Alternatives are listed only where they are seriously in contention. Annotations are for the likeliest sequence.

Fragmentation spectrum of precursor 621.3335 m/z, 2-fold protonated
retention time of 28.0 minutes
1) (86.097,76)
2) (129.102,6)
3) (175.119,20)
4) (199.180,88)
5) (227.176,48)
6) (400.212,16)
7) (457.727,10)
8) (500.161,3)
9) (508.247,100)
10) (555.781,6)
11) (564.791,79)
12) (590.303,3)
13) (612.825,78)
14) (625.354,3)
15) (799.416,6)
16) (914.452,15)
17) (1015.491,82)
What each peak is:
  508.247 y9^2
  199.180 a2
  1015.491 y9
  564.791 y10^2
  612.825 precursor-NH3^2
  86.097 immonium L/I
  227.176 b2
  175.119 y1
  400.212 y7^2
  914.452 y8
  457.727 y8^2
  799.416 y7
  555.781 y10-H2O^2
  625.354 y5
Proposed peptides:
1. ILTDSSHNKAR (99%)
Precursor error: +0.0 ppm | Explained intensity: 98% | Bonds covered: 6 of 10 | From protein: Aspartate kinase (PP_4473, Q88EI9) | Residues: 102-112 | Species: Pseudomonas putida | Measured neutral mass: 1240.652 Da | Residues whose order the peaks leave open: H7-A10

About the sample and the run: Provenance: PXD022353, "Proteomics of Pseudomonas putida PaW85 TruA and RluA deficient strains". This one is from Pseudomonas putida KT2440. Experimental condition: strain: PaW85 (KT2440 isogenic); material: whole cells; genotype: wild type; medium: M9 glucose + casamino acids; time: mid-log phase. The sample was digested using trypsin. Source instrument: LTQ Orbitrap XL.